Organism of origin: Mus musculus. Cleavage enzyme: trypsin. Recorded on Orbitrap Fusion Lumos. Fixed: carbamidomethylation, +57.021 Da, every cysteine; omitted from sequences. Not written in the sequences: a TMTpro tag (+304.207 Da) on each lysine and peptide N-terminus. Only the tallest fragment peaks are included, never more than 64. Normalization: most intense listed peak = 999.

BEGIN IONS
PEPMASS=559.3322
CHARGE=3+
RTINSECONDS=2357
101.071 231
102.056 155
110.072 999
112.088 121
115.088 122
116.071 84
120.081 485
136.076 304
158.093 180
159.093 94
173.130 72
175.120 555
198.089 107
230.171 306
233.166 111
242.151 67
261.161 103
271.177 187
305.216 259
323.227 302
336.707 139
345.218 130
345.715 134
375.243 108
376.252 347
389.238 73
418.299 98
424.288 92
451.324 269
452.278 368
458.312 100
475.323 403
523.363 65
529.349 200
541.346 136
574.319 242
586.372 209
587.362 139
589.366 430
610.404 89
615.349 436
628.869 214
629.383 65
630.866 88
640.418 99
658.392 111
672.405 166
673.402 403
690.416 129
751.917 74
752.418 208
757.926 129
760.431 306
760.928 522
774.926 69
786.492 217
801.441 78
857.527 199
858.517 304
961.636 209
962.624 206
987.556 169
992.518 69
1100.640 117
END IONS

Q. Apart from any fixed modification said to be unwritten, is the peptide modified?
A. No, nothing to report.

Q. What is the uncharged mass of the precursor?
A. 1674.975 Da, found by subtracting 1.00728 from the m/z and multiplying the difference by 3.

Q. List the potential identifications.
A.
#1 DRLESLELQLR - high, 95%

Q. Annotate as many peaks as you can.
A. 175.120 is y1 +R, 529.349 is y4 +LQL, 658.392 is y5 +E, 858.517 is y7 +SL, 987.556 is y8 +E, 1100.640 is y9 +L, 628.869 is y10++ +R, 345.218 is b3++ +DRL, 574.319 is b7++, 630.866 is b8++ +L, 158.093 is y1-NH3, 271.177 is y2-NH3, 672.405 is b3-NH3, 336.707 is b3-NH3++, 801.441 is b4-NH3, 101.071 is immonium Q, 102.056 is immonium E, 112.088 is immonium R-NH3, 305.216 is whole tag
Apparently also in the isolation window: AVNTQALSGAGILR [z=3] - 458.312 is y4, 475.323 is b2, 586.372 is y6, 589.366 is b3, 673.402 is y7, 690.416 is b4, 786.492 is y8, 857.527 is y9